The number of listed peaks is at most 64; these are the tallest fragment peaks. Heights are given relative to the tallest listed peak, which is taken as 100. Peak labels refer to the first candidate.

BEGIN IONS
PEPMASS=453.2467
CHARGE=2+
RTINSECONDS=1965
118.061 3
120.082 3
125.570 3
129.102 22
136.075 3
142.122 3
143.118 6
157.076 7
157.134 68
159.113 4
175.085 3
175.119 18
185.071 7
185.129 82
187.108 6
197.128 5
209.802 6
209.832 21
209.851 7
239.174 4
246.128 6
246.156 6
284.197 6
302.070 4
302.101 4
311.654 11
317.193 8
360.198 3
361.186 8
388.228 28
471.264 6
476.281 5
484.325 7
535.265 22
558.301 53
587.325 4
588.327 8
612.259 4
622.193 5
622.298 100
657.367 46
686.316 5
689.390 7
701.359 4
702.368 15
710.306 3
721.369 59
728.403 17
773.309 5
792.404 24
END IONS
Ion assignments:
a2 157.13
int. VS-CO 159.11
y1 175.12
b2 185.13
int. VS 187.11
y2 246.16
b3 284.20
y6++ 311.65
y3 317.19
y7++ 361.19
y4 388.23
y5-CH4SO 471.26
y5 535.27
y6-CH4SO 558.30
y6 622.30
y7-CH4SO 657.37
y7 721.37
y8-CH4SO 728.40
y8 792.40
Putative IDs: {"LAVSM[Oxidation]AAAR": 0.99}
Modified residues: oxidation on M5
Theoretical neutral mass: 904.4800 Da
Error: -1.3 ppm
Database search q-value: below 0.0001
Source protein: HAD family hydrolase (BSQ49_03215, A0A3Q8C8Y8)
Protein positions: 137-145
Protein's organism: Liquorilactobacillus hordei
Order not shown by the fragments: none

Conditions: Proteins were digested with trypsin. Instrument used: Q Exactive HF. Fragmentation used: HCD.